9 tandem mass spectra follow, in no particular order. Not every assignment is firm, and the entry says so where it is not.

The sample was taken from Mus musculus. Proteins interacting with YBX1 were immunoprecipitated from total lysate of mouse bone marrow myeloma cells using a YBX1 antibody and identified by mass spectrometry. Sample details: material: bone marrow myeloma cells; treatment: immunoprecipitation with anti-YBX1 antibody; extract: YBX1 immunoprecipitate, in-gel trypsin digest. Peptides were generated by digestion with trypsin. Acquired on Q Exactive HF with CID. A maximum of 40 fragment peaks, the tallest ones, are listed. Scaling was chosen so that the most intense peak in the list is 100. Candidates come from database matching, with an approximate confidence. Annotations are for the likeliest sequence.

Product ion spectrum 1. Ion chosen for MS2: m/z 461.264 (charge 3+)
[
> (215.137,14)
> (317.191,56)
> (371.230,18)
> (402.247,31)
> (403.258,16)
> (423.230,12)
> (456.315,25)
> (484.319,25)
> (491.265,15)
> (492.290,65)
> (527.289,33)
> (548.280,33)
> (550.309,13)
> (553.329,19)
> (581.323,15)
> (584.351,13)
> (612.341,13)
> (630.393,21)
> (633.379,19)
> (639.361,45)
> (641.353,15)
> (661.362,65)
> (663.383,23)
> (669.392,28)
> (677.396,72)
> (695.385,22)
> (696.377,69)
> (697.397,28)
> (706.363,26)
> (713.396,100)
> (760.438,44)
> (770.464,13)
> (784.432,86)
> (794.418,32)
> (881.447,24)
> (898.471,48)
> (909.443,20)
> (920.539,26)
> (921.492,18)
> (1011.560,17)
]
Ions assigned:
  402.247 y_3 +NLR
  584.351 y_5 +T(-h2o)V
  713.396 y_6 +E
  784.432 y_7 +A
  898.471 y_8 +N
  1011.560 y_9 +L
  371.230 b_3 +KIE
  484.319 b_4 +L
  669.392 b_6 +NA
  695.385 y_6-H2O
  881.447 y_8-NH3
Putative IDs:
1. KIELNAET(-h2o)VNLR [85%]
2. another sequence or form [15%]
Chemical formula: C60H104N18O19
Species: Mus musculus
Precursor neutral mass: 1380.770 Da

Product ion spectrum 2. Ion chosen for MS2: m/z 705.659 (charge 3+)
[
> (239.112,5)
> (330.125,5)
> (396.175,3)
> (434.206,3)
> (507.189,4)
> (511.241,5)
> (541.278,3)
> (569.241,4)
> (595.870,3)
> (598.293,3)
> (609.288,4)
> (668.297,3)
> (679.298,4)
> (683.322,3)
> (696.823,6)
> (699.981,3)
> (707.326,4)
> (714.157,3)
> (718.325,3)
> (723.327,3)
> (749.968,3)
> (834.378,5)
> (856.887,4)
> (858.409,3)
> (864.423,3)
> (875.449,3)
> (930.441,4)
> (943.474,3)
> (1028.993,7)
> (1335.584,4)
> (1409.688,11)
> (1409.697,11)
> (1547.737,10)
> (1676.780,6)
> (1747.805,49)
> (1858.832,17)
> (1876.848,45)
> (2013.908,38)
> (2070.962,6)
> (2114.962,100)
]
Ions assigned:
  1335.584 y_10
  668.297 y_10++
  1547.737 y_12 +IV
  1676.780 y_13 +E
  1747.805 y_14 +A
  1876.848 y_15 +E
  2013.908 y_16 +H
  239.112 b_2 +TH
  834.378 b_14++
  1858.832 y_15-H2O
  699.981 prec-NH3+++
  2114.962 prec
Putative IDs:
1. THEAEIVEGENH(cam)TYC(cam)IR [25%]
2. THEAEIVE(cam)GENHTYC(cam)IR [5%]
3. THEAEIVEGE(cam)NHTYC(cam)IR [5%]
4. another sequence or form [65%]
The fragments leave the site open.
Precursor neutral mass: 2113.955 Da

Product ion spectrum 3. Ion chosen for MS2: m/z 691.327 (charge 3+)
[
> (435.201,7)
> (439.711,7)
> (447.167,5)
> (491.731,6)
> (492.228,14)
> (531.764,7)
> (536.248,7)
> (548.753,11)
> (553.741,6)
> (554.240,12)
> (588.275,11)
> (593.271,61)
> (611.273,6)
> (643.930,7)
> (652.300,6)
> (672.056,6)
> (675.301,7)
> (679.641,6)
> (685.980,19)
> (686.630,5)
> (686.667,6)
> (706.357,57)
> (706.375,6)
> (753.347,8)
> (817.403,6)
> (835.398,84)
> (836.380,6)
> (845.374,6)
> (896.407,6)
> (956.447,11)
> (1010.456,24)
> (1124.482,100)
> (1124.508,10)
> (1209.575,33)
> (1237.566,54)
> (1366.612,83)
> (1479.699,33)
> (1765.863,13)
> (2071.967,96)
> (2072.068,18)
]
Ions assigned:
  435.201 y_4
  536.248 y_5 +T
  593.271 y_6 +G
  706.357 y_7 +L
  835.398 y_8 +E
  531.764 y_10++ +NI
  896.407 b_8
  1010.456 b_9 +N
  1124.482 b_10 +N
  1237.566 b_11 +I
  1366.612 b_12 +E
  1479.699 b_13 +L
  652.300 y_13-NH3++
  553.741 b_10-H2O++
  554.240 b_10-NH3++
  675.301 b_12-NH3++
  1209.575 a_11
  2071.967 prec
Putative IDs:
1. (cam)-TGVHHYSGNNIELGTAC(cam)GK [15%]
2. TGVHH(cam)YSGNNIELGTAC(cam)GK [10%]
3. TGVH(cam)HYSGNNIELGTAC(cam)GK [10%]
4. another sequence or form [65%]
The fragments leave the site open.
Precursor neutral mass: 2070.959 Da

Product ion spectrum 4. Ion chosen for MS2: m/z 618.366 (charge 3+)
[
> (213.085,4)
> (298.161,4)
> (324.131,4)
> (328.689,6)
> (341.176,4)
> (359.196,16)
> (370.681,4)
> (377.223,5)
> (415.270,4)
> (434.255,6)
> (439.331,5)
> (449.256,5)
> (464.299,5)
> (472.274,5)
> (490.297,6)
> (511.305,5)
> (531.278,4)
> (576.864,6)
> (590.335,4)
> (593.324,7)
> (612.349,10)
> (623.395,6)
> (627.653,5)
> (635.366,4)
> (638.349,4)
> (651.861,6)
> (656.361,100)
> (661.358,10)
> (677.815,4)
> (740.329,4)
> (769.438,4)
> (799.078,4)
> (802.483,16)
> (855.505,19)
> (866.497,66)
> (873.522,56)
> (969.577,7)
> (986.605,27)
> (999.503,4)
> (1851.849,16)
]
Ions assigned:
  873.522 y_9
  986.605 y_10 +L
  656.361 b_7
  769.438 b_8 +L
  866.497 b_9 +P
  855.505 y_9-H2O
  969.577 y_10-NH3
  638.349 b_7-H2O
  612.349 prec-NH3+++
Putative IDs:
1. DGVAVITLPLGGSIKQGVK isolated at M+1 [45%]
2. another sequence or form [55%]
Precursor neutral mass: 1852.076 Da (M+1 peak)

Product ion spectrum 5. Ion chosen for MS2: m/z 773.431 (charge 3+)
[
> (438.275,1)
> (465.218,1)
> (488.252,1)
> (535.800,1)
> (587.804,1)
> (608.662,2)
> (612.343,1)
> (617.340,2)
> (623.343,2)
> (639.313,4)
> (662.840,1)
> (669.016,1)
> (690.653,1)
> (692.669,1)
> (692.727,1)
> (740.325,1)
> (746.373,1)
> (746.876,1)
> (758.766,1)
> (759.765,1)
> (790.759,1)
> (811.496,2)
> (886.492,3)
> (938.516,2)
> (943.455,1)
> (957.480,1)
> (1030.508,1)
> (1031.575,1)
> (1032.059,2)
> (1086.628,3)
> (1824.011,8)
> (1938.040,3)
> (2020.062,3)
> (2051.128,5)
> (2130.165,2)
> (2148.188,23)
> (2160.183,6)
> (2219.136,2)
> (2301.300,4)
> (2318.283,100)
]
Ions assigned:
  886.492 y_9
  1086.628 y_11 +SL
  612.343 y_12++ +H
  1824.011 y_17
  1938.040 y_18 +N
  2051.128 y_19 +L
  2148.188 y_20 +P
  2130.165 y_20-H2O
  2318.283 prec
  488.252 int. LNPY
Putative IDs:
1. (cam)-IPLNPYLNLHSLLPSSNLAGK [40%]
2. another sequence or form [60%]
Precursor neutral mass: 2317.271 Da

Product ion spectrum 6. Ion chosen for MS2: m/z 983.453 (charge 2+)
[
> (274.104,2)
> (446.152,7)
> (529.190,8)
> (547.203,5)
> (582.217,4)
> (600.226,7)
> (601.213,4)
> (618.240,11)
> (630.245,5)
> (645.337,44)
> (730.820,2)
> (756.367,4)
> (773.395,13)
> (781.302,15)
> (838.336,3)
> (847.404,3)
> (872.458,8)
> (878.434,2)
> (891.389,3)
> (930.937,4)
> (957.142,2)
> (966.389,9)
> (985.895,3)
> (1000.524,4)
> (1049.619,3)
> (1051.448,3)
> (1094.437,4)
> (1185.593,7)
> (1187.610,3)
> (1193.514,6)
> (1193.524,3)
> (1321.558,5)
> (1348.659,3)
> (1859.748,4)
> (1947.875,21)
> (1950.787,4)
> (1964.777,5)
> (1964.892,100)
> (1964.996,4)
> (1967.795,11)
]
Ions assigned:
  645.337 y_5
  773.395 y_6 +Q
  872.458 y_7 +V
  1000.524 y_8 +Q
  1185.593 y_10 +GQ
  1348.659 y_11 +Y
  274.104 b_2 +(cam)-SE
  446.152 b_4 +GD
  547.203 b_5 +T
  618.240 b_6 +A
  781.302 b_7 +Y
  838.336 b_8 +G
  966.389 b_9 +Q
  1094.437 b_10 +Q
  1193.514 b_11 +V
  1321.558 b_12 +Q
  756.367 y_6-NH3
  529.190 b_5-H2O
  600.226 b_6-H2O
Putative IDs:
1. (cam)-SEGDTAYGQQVQPNTWK [60%]
2. SE(cam)GDTAYGQQVQPNTWK [5%]
3. another sequence or form [35%]
The fragments leave the site open.
Precursor neutral mass: 1964.891 Da

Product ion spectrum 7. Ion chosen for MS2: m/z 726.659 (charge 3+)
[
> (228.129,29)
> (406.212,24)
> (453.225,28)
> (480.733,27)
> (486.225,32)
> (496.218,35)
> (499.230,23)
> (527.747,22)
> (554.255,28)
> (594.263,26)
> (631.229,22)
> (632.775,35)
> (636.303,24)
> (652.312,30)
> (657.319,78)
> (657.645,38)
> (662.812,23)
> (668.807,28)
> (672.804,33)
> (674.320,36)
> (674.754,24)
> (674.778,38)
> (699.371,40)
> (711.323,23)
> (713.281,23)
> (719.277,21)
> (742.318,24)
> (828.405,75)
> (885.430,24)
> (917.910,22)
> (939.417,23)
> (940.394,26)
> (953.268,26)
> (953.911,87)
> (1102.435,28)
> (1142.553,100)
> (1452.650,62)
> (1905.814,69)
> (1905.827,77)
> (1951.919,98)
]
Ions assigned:
  406.212 y_4
Putative IDs:
1. GSYGGRGGGGGGSTYGSGGRSSGSR [15%]
2. SK(cam)PAAADSEGEEEEDTAKEK [15%]
3. SKPAAADSE(cam)GEEEEDTAKEK [10%]
4. another sequence or form [60%]
Precursor neutral mass: 2176.955 Da

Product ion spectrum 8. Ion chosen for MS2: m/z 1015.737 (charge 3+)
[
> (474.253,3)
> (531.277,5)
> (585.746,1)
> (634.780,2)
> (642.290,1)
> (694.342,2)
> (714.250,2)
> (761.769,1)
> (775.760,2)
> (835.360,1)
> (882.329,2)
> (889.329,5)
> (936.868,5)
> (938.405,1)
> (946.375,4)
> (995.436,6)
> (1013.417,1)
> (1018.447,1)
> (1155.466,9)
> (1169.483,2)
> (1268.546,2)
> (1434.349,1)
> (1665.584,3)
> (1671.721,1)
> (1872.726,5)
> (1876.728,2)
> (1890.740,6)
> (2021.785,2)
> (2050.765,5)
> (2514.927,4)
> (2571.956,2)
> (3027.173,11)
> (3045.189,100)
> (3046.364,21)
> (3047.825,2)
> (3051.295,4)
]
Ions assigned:
  474.253 y_4
  531.277 y_5 +G
  694.342 y_6 +Y
  938.405 y_8 +DE
  995.436 y_9 +G
  1155.466 y_10 +C(cam)
  1268.546 y_11 +I
  634.780 y_11++
  835.360 y_14++ +C(pam)NL
  775.760 b_14++
  889.329 b_16++ +NL
  1890.740 b_17 +I
  2050.765 b_18 +C(cam)
  2514.927 b_22
  2571.956 b_23 +G
  1872.726 b_17-H2O
  936.868 b_17-H2O++
  3045.189 prec
Putative IDs:
1. DKEDDGGEDDDANC(pam)NLIC(cam)GDEYGPETK [35%]
2. another sequence or form [65%]
Precursor neutral mass: 3044.189 Da

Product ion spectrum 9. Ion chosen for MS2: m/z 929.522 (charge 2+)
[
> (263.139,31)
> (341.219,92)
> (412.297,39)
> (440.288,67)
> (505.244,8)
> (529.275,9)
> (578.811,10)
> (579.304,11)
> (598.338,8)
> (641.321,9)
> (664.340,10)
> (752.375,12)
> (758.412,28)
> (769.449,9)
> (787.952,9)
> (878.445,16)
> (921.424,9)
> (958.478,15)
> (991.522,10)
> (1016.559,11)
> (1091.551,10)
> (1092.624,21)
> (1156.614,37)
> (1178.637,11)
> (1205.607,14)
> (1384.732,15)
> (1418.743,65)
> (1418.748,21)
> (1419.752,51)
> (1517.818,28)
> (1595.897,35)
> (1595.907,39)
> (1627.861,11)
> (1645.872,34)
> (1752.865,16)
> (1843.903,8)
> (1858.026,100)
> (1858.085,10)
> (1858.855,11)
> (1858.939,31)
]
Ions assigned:
  263.139 y_2 +PF
  598.338 y_5 +HVV
  1092.624 y_11
  1418.743 y_14 +PND
  1517.818 y_15 +V
  1645.872 y_16 +Q
  341.219 b_3 +LVQ
  440.288 b_4 +V
  1595.897 b_16
  1627.861 y_16-H2O
  1858.026 prec
  1419.752 y_14 isotope
Putative IDs:
1. LVQVPNDGGPLGIHVVPF [90%]
Chemical formula: C87H136N22O23
Species: Mus musculus
Precursor neutral mass: 1857.029 Da